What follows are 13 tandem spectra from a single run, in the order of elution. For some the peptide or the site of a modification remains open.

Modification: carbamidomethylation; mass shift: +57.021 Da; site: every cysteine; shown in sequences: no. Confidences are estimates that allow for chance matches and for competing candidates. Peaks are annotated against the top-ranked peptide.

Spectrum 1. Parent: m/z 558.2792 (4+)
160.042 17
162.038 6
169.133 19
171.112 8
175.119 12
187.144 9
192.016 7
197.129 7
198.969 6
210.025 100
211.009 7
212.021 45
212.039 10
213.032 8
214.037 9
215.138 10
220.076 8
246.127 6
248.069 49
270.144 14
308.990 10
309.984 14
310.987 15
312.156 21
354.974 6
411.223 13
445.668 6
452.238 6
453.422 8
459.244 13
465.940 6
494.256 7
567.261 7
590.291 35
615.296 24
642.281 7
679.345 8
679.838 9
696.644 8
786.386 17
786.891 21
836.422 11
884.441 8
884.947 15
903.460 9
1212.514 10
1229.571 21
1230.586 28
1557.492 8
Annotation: y_1 (175.119), a_2 (220.076), b_2 (248.069), PVD internal (312.156), PVDV internal (411.223), y_7(2+) (452.238), y_3 (459.244), y_4 (590.291), y_10(2+) (615.296), y_11(2+) (679.345), y_13(2+) (786.386), y_13(2+) M+1 (786.891), y_15(2+) (884.441), y_15(2+) M+1 (884.947), y_7 (903.460), y_10 (1229.571)
Interpretation: SCLTPVDVKPNDANKMHFR picked at isotope +1 [very strong]
Mods: only the fixed ones; Chemical formula: C95H153N29O29S2; Monoisotopic mass: 2228.0830 Da

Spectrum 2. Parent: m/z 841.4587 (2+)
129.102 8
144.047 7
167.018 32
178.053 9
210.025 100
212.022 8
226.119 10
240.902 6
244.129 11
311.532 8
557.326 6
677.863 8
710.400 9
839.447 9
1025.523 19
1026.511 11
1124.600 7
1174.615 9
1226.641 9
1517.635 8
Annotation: y_1-18 (129.102), b_5 (557.326), y_5 (710.400), y_6 (839.447), y_7 (1025.523), y_8 (1124.600)
Interpretation: LVDKTVWEPFYRK picked at isotope +1 [strong]
Mods: none; Chemical formula: C81H121N19O20; Monoisotopic mass: 1679.9035 Da

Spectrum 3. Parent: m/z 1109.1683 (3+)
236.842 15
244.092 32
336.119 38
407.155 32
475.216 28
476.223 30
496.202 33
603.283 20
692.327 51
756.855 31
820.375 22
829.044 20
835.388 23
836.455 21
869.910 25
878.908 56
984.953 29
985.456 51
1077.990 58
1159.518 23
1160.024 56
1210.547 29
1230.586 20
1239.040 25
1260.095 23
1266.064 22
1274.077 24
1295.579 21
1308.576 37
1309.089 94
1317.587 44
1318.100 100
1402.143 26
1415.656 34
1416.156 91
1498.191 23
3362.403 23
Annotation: N(+0.98)GA internal (244.092), YN(+0.98)G internal (336.119), YN(+0.98)GA internal (407.155), PVYN(+0.98) internal (475.216), y_5 (496.202), y_7 (692.327), b_15(2+) (835.388), b_16-18(2+) (869.910), b_16(2+) (878.908), b_18(2+) (984.953), b_18(2+) M+1 (985.456), b_19(2+) (1077.990), b_20(2+) (1159.518), b_20(2+) M+1 (1160.024), b_23(2+) (1274.077), b_24-18(2+) (1308.576), b_24-17(2+) (1309.089), b_24(2+) (1317.587), b_26(2+) (1415.656), b_26(2+) M+1 (1416.156)
Interpretation: DSVRQLHEKSTDDTGSPDWYTGASPVYN(+0.98)GAA [weak]

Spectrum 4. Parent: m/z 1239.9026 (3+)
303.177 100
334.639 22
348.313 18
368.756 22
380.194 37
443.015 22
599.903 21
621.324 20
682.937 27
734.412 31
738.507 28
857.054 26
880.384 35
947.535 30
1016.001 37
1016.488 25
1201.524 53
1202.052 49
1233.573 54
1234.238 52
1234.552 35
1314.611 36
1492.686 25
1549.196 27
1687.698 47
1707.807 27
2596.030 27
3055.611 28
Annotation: y_2 (303.177), b_3 (380.194), b_5 (621.324), b_6 (734.412), y_7 (880.384), b_8 (947.535), y_10 (1201.524), b_22(2+) (1202.052), parent-18(3+) (1233.573), y_11 (1314.611), b_28(2+) (1549.196), y_15 (1687.698)
Interpretation: ELHQLLGRPHGFEANNTDGSNDISAYEMTTDQR picked at isotope +1 [strong]
Mods: none; Chemical formula: C155H238N48O57S; Monoisotopic mass: 3715.6921 Da

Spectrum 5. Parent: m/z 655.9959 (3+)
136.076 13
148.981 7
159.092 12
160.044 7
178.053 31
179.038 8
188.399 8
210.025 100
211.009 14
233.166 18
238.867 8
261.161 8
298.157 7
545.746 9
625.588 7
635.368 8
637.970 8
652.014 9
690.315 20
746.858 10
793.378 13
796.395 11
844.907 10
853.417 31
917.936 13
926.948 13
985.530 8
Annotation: a_2 (233.166), b_2 (261.161), y_13(2+) (690.315), y_14(2+) (746.858), y_15(2+) (796.395), y_16-17(2+) (844.907), y_16(2+) (853.417), y_17-18(2+) (917.936), y_17(2+) (926.948)
Interpretation: IFNVLGDAIDQRGPVGEK and a calcium ion in place of two protons (+37.947 Da), position not fixed by the fragments [weak]

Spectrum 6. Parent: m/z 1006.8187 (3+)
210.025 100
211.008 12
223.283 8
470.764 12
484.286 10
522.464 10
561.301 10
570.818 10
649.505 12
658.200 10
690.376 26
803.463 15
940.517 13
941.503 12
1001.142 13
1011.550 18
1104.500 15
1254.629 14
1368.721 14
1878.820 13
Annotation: y_8(2+) (470.764), b_4 (484.286), y_10-18(2+) (561.301), y_6 (690.376), y_7 (803.463), y_8 (940.517), y_9 (1011.550), b_9 (1104.500), y_11 (1254.629)
Interpretation: RVLDETCTEWTEELDQAHITEAITR picked at isotope +2 [strong]
Mods: only the fixed ones; Chemical formula: C127H202N36O47S; Monoisotopic mass: 3015.4244 Da

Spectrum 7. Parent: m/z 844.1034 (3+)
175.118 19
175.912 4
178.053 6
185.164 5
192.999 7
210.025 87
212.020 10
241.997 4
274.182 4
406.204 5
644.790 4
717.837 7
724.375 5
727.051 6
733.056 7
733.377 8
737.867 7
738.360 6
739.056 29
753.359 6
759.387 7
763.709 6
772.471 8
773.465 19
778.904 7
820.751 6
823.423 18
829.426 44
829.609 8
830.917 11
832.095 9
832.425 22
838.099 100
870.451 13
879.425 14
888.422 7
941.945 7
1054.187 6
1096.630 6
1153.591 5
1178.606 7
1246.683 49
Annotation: y_1 (175.118), y_2 (274.182), y_13(2+) (717.837), b_13(2+) (737.867), y_20(3+) (739.056), y_7 (773.465), y_15(2+) (830.917), parent-18(3+) (838.099), b_8 (870.451), b_16(2+) (879.425), y_16(2+) (888.422), b_18-17(2+) (941.945), b_10 (1096.630), y_11-17 (1153.591), b_22(2+) (1178.606)
Interpretation: SLDAIVRDLLPENAPDAATQKVR with a calcium ion in place of two protons (+37.947 Da) (unlocalised) [weak]

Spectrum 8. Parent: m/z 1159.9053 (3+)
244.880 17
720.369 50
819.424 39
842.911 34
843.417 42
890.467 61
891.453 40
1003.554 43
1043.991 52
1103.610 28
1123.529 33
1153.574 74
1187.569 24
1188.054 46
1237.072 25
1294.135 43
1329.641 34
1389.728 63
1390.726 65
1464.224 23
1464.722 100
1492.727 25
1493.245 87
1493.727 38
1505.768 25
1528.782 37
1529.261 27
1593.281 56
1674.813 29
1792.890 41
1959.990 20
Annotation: y_8 (720.369), y_9 (819.424), b_15(2+) (842.911), b_15(2+) M+1 (843.417), y_10 (890.467), y_11 (1003.554), b_18(2+) (1043.991), y_22-17(2+) (1123.529), parent-17(3+) (1153.574), b_22(2+) (1237.072), y_25-17(2+) (1294.135), y_15 (1389.728), y_15 M+1 (1390.726), y_28(2+) (1464.224), y_28(2+) M+1 (1464.722), y_29(2+) (1492.727)
Interpretation: KYEAGPPELLDRAEDTWDGTEVLAVSSTAGAAR picked at isotope +2 [strong]
Mods: none; Chemical formula: C150H235N41O54; Monoisotopic mass: 3474.6903 Da

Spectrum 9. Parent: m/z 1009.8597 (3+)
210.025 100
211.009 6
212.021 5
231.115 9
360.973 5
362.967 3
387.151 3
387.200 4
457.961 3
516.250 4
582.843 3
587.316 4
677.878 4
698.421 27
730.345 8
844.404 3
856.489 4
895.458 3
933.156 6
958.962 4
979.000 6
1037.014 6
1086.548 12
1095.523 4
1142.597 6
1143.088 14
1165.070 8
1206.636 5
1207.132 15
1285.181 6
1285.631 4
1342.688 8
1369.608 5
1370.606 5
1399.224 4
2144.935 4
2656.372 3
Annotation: b_2 (231.115), b_5 (516.250), y_6 (698.421), b_8 (856.489), y_24(3+) (895.458), y_25(3+) (933.156), y_18(2+) (1037.014), y_19(2+) (1086.548), y_20(2+) (1143.088), y_21(2+) (1207.132), y_23(2+) (1285.181), y_24(2+) (1342.688), y_25(2+) (1399.224)
Interpretation: MVLDGVKLVDVECVDRASQ(+0.98)VDPLEALR [weak]; else MVLDGVKLVDVECVDRASQVDPLEALR picked at isotope +1 [very weak]
A deamidated peptide is hard to tell from a heavier isotope of the unmodified one.

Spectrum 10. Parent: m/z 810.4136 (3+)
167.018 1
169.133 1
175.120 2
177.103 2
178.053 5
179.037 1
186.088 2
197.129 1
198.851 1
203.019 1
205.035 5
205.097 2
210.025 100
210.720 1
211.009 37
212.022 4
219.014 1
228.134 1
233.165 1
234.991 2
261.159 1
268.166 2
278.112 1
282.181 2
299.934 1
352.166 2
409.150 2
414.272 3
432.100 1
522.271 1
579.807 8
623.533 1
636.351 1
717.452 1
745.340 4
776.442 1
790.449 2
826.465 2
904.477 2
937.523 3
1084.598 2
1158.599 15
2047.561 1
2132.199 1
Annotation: a_2 (177.103), b_2 (205.097), b_3 (352.166), y_4 (414.272), y_13(2+) (579.807), y_14(2+) (636.351), y_8 (776.442), y_13 (1158.599)
Interpretation: GFFLNYMVANLPGGGNGPHAPVAK picked at isotope +1 [strong]
Mods: none; Chemical formula: C112H166N30O29S; Monoisotopic mass: 2427.2158 Da

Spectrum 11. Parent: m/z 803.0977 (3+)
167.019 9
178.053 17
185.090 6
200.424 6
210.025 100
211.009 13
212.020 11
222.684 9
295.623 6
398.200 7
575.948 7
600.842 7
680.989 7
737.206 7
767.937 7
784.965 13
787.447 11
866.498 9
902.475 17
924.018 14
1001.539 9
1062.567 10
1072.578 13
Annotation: b_2 (185.090), b_4 (398.200), y_11(2+) (600.842), y_7 (787.447), y_16(2+) (866.498), b_8 (902.475), y_17(2+) (924.018), y_9 (1001.539), y_19(2+) (1062.567), y_10 (1072.578)
Interpretation: SPVNYN(+0.98)LLTGFKAVDTMIPIGR [moderate]; else SPVN(+0.98)YNLLTGFKAVDTMIPIGR [very weak]; else SPVNYNLLTGFKAVDTMIPIGR picked at isotope +1 [very weak]

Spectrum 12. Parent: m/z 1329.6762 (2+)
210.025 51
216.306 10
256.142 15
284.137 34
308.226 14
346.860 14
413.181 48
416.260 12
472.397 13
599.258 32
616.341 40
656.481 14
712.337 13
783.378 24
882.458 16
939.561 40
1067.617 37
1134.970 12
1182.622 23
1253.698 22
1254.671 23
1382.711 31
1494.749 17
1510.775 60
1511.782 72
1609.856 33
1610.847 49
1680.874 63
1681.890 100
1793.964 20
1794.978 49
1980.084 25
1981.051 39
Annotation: PWE internal (413.181), y_3 (416.260), PWEW internal (599.258), y_5 (616.341), PWEWIA internal (783.378), y_8 (939.561), y_9 (1067.617), y_11 (1253.698), y_12 (1382.711), y_13 (1510.775), y_13 M+1 (1511.782), y_14 (1609.856), y_14 M+1 (1610.847), y_15 (1680.874), y_15 M+1 (1681.890), y_16 (1793.964), y_16 M+1 (1794.978), y_17 (1980.084)
Interpretation: YTPWEWIAVQEADQPLIAEQIR picked at isotope +2 [strong]
Mods: none; Chemical formula: C123H182N30O36; Monoisotopic mass: 2655.3333 Da

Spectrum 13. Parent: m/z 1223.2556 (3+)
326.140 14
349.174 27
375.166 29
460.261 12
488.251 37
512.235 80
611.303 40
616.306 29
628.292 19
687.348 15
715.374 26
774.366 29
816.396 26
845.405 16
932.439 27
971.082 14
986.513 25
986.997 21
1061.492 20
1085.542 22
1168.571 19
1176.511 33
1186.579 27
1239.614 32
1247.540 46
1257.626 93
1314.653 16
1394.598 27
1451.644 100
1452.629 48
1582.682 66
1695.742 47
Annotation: y_3 (349.174), PNY internal (375.166), PNYL internal (488.251), y_4 (512.235), y_5 (611.303), PNYLQ internal (616.306), b_7 (628.292), PNYLQV internal (715.374), y_6 (774.366), b_16(2+) (816.396), y_7 (845.405), y_8 (932.439), b_19(2+) (986.513), y_9 (1061.492), b_11 (1085.542), b_12-18 (1168.571), y_10 (1176.511), b_12 (1186.579), b_13-18 (1239.614), y_11 (1247.540), b_13 (1257.626), y_12 (1394.598), y_13 (1451.644), y_14 (1582.682), y_15 (1695.742)
Interpretation: AALEDGAKESLTAPNYLQVLMGFADESAYVYDSK picked at isotope +1 [strong]
Mods: none; Chemical formula: C163H248N38O56S; Monoisotopic mass: 3665.7447 Da

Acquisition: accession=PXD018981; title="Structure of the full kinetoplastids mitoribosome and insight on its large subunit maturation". The study covers Leishmania tarentolae and Trypanosoma cruzi cruzi. Digested with trypsin. Mass spectrometer: Q Exactive.